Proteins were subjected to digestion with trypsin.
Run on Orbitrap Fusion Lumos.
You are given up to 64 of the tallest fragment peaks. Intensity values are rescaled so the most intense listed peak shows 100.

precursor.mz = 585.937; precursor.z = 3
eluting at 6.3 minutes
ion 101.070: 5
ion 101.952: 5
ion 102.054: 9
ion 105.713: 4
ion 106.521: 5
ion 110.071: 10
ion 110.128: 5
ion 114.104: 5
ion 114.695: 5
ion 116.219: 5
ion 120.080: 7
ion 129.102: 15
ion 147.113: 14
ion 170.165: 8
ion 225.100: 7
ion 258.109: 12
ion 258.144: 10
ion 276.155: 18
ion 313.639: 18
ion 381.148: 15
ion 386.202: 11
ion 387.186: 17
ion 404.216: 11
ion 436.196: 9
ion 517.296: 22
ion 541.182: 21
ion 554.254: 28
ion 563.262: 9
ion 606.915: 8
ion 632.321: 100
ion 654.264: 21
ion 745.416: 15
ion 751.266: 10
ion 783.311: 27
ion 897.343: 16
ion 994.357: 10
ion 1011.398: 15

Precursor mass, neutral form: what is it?
Computed: 1754.789 Da. Method: (m/z − 1.00728) × 3.

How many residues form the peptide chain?
The peptide has 14 residues.

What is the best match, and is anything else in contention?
{"NEHC[Carbamidomethyl]IENNIDLQEK": "99%"}

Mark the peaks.
y1	147.113
y2	276.155
y3	404.216
y4	517.296
y5	632.321
y6	745.416
b3	381.148
b4	541.182
b5	654.264
b6	783.311
b7	897.343
b8	1011.398
y1-H2O	129.102
y2-H2O	258.144
y3-H2O	386.202
y3-NH3	387.186
b8-NH3	994.357
internal QE	258.109
Q immonium	101.070
E immonium	102.054
H immonium	110.071

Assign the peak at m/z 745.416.
For m/z 745.416, the assignment is y6: the last 6 residues (IDLQEK), charge 1+.

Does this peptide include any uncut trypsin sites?
Zero missed sites.

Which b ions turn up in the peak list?
b3, b4, b5, b6, b7 and b8.